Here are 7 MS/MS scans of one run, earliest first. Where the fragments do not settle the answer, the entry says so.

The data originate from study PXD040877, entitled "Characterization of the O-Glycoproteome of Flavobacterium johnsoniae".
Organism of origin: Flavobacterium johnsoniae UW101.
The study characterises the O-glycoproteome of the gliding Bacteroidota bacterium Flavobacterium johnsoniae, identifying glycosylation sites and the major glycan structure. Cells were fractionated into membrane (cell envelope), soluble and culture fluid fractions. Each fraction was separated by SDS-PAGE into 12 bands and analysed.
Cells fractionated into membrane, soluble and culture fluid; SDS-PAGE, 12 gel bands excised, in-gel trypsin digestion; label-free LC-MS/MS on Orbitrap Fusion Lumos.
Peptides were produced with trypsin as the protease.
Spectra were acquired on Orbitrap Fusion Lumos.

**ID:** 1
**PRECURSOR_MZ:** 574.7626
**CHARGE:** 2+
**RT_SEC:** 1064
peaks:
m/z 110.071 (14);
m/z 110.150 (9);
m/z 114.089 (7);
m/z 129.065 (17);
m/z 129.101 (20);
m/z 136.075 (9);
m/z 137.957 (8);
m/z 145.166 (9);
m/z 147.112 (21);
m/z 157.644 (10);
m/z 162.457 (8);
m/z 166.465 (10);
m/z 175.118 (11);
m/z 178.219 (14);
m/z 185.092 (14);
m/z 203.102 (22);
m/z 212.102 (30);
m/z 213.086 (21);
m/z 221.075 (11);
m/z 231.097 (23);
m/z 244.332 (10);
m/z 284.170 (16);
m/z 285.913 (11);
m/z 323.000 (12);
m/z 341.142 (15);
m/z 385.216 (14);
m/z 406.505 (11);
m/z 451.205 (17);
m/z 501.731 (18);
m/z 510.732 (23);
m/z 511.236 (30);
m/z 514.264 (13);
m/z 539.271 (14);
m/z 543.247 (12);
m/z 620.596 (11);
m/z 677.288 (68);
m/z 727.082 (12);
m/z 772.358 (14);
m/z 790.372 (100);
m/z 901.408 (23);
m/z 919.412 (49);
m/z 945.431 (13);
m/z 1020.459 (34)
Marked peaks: 147.112 (y1 +K) | 284.170 (y2 +H) | 385.216 (y3 +T) | 677.288 (y5 +M[Dioxidation]E) | 790.372 (y6 +L) | 919.412 (y7 +E) | 1020.459 (y8 +T) | 510.732 (y8^2) | 129.065 (b2 +GA) | 129.101 (y1-H2O) | 772.358 (y6-H2O) | 901.408 (y7-H2O) | 451.205 (y7-H2O^2) | 501.731 (y8-H2O^2) | 212.102 (b3-H2O) | 341.142 (b4-H2O) | 203.102 (internal TE-CO) | 213.086 (internal TE-H2O) | 231.097 (internal TE) | 110.071 (immonium H)
Peptide call: GATELM[Dioxidation]ETHK (0.90)

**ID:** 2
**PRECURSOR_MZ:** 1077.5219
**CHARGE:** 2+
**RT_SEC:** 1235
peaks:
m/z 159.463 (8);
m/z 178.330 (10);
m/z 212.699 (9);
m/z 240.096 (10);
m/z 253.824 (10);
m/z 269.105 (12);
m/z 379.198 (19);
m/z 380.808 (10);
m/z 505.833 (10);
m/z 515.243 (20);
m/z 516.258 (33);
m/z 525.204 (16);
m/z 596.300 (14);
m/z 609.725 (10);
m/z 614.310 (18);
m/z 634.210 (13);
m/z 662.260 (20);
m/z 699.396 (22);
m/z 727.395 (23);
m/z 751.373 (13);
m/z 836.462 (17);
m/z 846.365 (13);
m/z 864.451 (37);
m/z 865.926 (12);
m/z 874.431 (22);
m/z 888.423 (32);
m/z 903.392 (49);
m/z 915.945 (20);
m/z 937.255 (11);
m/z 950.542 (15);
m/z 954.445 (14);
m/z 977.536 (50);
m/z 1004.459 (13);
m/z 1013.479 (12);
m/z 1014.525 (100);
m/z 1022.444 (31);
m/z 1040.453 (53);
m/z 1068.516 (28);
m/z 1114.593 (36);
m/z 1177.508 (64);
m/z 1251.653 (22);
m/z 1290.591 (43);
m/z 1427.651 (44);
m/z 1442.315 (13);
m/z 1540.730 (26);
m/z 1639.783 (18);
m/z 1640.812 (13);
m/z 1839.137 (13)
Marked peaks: 379.198 (y3 +MTK) | 516.258 (y4 +H) | 846.365 (y8) | 903.392 (y9 +G) | 1040.453 (y10 +H) | 1177.508 (y11 +H) | 1290.591 (y12 +L) | 1427.651 (y13 +H) | 1540.730 (y14 +I) | 1013.479 (y18^2) | 515.243 (b4) | 614.310 (b5 +V) | 727.395 (b6 +I) | 864.451 (b7 +H) | 977.536 (b8 +L) | 1114.593 (b9 +H) | 1251.653 (b10 +H) | 888.423 (b16^2) | 1004.459 (b18^2 +MT) | 1022.444 (y10-H2O) | 596.300 (b5-H2O) | 699.396 (a6) | 836.462 (a7) | 1068.516 (prec-H2O^2) | 269.105 (internal HM)
Peptide call: KEQEVIHLHHGSGGEHMTK (0.99)

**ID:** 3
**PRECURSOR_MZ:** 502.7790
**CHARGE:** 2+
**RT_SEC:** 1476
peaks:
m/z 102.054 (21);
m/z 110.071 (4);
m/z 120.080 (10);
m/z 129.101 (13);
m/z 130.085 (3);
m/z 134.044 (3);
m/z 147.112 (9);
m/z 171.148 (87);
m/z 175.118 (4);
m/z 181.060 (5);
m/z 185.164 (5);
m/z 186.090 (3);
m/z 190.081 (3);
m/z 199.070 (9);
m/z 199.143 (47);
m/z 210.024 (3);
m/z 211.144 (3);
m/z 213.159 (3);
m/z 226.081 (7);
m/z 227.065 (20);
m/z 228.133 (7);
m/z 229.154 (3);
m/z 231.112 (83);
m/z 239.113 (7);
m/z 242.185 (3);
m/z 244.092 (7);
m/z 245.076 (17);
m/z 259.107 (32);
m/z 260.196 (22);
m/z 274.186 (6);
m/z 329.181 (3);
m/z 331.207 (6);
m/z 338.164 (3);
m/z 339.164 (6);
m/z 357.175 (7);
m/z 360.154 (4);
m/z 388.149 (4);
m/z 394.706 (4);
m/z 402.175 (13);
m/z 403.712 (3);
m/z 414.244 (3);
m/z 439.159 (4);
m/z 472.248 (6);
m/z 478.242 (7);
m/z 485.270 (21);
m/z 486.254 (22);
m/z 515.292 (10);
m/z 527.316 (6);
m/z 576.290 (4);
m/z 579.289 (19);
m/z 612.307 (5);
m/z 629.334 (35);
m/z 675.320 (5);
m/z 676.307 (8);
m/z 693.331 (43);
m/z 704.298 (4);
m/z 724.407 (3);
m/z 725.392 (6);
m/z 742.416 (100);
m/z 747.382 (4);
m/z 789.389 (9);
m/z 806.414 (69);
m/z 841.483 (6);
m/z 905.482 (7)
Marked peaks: 331.207 (y2 +QR[Dimethyl]) | 478.242 (y3 +M[Oxidation]) | 579.289 (y4 +T) | 693.331 (y5 +N) | 806.414 (y6 +L) | 403.712 (y6^2) | 905.482 (y7 +V) | 199.143 (b2 +VV) | 527.316 (b5 +LNT) | 414.244 (y3-CH4SO) | 515.292 (y4-CH4SO) | 629.334 (y5-CH4SO) | 675.320 (y5-H2O) | 676.307 (y5-NH3) | 338.164 (y5-H2O^2) | 742.416 (y6-CH4SO) | 789.389 (y6-NH3) | 394.706 (y6-H2O^2) | 841.483 (y7-CH4SO) | 171.148 (a2) | 329.181 (internal LNT)
Peptide call: VVLNTM[Oxidation]QR[Dimethyl] (0.55); else something unlisted (0.45)

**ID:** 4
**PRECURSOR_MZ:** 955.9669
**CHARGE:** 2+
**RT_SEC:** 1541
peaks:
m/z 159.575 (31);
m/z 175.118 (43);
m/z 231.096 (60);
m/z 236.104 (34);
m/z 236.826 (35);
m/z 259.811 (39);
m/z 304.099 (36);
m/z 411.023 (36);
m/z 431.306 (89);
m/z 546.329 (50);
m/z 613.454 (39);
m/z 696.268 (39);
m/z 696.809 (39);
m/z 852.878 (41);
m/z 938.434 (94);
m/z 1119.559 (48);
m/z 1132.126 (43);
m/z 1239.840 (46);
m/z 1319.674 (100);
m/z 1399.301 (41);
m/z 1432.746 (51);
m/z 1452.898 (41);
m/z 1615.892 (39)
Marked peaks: 175.118 (y1 +R) | 431.306 (y3 +KK) | 546.329 (y4 +D) | 1119.559 (y9) | 1319.674 (y11 +SL) | 1432.746 (y12 +I) | 231.096 (b2 +TE)
Peptide call: TETM[Oxidation]ISLEESIN[Deamidated]DKKR (0.90)

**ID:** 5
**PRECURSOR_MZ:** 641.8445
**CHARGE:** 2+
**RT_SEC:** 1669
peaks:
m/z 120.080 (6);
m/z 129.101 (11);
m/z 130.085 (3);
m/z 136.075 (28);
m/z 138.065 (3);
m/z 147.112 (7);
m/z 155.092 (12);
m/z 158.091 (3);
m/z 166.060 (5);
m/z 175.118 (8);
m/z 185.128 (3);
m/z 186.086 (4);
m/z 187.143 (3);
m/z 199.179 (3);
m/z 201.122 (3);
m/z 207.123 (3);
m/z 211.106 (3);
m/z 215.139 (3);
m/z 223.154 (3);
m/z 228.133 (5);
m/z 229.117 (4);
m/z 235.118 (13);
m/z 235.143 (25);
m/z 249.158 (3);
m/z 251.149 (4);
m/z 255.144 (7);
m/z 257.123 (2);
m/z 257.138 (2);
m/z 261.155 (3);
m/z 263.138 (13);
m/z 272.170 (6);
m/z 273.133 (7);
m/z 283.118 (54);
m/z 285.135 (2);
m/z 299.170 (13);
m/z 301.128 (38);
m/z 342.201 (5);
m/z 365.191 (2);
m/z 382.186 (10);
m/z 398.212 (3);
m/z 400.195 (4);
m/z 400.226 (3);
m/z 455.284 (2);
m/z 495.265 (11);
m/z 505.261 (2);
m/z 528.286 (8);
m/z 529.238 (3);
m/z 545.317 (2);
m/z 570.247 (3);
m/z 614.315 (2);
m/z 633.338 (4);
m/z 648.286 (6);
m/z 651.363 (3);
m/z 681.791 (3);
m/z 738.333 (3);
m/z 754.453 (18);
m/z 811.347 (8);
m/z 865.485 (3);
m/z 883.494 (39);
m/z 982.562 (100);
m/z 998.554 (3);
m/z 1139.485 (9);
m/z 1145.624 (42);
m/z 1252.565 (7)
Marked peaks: nothing assigned
Peptide call: unassigned

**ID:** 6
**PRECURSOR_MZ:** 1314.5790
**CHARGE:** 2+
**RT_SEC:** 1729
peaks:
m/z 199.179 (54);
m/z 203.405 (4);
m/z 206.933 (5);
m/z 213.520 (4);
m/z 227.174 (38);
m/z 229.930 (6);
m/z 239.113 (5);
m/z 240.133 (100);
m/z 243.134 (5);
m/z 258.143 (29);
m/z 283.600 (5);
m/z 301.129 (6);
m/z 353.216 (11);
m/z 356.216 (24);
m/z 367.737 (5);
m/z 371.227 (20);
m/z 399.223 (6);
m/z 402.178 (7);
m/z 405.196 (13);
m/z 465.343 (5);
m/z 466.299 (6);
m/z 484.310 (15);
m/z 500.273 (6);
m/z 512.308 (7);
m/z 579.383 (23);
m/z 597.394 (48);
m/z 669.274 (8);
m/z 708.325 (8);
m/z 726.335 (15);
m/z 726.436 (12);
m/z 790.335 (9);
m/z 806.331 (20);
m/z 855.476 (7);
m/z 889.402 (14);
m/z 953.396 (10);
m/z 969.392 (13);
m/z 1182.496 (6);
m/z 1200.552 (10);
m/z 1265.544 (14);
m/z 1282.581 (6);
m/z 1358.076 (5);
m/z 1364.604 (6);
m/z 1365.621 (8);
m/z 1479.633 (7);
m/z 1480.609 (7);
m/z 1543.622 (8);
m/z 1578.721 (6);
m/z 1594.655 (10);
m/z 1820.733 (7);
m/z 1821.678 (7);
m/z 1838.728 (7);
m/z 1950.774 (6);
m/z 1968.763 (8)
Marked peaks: 405.196 (y3 +KEE) | 669.274 (y5 +TM[Dioxidation]) | 806.331 (y6 +H) | 969.392 (y7 +Y) | 1182.496 (y9 +NV) | 1543.622 (y12 +DVM[Oxidation]) | 227.174 (b2 +LI) | 356.216 (b3 +E) | 484.310 (b4 +K) | 597.394 (b5 +I) | 726.436 (b6 +E) | 855.476 (b7 +E) | 1200.552 (b10 +DDD) | 1265.544 (y10-CH4SO) | 1364.604 (y11-CH4SO) | 1479.633 (y12-CH4SO) | 1594.655 (y13-CH4SO) | 1838.728 (y15-CH4SO) | 466.299 (b4-H2O) | 579.383 (b5-H2O) | 199.179 (a2) | 1282.581 (prec-CH4SO^2) | 239.113 (internal HT) | 240.133 (internal EK-H2O) | 243.134 (internal IE) | 258.143 (internal EK) | 301.129 (internal YH) | 353.216 (internal IEK-H2O) | 371.227 (internal IEK) | 402.178 (internal YHT)
Peptide call: LIEKIEEDDDVM[Oxidation]NVYHTM[Dioxidation]KEE (0.90)

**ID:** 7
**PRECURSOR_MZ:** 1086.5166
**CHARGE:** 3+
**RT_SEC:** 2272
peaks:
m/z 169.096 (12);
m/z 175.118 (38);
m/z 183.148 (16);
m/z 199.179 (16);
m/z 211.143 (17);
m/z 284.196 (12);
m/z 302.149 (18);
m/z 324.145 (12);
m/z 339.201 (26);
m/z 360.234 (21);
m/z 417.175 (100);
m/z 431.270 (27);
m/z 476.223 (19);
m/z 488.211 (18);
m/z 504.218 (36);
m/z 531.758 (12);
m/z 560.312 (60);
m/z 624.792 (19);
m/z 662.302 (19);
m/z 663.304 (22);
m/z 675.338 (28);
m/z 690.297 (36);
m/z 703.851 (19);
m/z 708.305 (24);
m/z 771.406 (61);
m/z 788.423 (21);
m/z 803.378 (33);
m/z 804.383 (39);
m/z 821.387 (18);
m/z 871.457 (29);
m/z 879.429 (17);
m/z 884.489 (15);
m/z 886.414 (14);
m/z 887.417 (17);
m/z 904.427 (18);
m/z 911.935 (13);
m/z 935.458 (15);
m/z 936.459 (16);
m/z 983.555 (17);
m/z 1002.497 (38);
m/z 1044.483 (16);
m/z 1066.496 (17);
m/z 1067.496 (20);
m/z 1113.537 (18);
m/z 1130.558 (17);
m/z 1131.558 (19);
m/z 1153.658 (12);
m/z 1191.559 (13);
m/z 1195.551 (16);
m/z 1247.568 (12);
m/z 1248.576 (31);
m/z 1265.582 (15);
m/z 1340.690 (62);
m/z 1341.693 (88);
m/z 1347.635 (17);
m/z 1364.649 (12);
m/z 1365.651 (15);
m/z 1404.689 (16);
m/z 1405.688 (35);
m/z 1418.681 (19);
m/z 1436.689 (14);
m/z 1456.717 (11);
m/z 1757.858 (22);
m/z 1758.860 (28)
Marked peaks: 175.118 (y1 +R) | 360.234 (y3 +GK) | 431.270 (y4 +A) | 560.312 (y5 +E) | 675.338 (y6 +D) | 788.423 (y7 +I) | 935.458 (y8 +M[Oxidation]) | 1066.496 (y9 +M) | 1404.689 (y12 +PLQ) | 708.305 (b6) | 821.387 (b7 +I) | 1265.582 (b12) | 1364.649 (b13 +V) | 871.457 (y8-CH4SO) | 1002.497 (y9-CH4SO) | 1130.558 (y10-CH4SO) | 1340.690 (y12-CH4SO) | 504.218 (b5-H2O) | 690.297 (b6-H2O) | 803.378 (b7-H2O) | 904.427 (b8-H2O) | 1247.568 (b12-H2O) | 1347.635 (b13-NH3) | 169.096 (internal PA) | 183.148 (internal PL-CO) | 211.143 (internal PL) | 302.149 (internal PGF) | 324.145 (internal HW) | 339.201 (internal PLQ) | 417.175 (internal PGFD) | 804.383 (b7-H2O M+1) | 936.459 (y8 M+1) | 1067.496 (y9 M+1) | 1131.558 (y10-CH4SO M+1) | 1248.576 (b12-H2O M+1) | 1341.693 (y12-CH4SO M+1) | 1365.651 (b13 M+1) | 1405.688 (y12 M+1)
Peptide call: EPASHWITGTQGVAPGFDPLQMM[Oxidation]IDEAGKR with an M+2 precursor (0.55); else EPASHWITGTQGVAPGFDPLQ[Deamidated]MM[Oxidation]IDEAGKR with an M+1 precursor (0.30); else something unlisted (0.15)
The extra dalton could be deamidation or an isotope peak.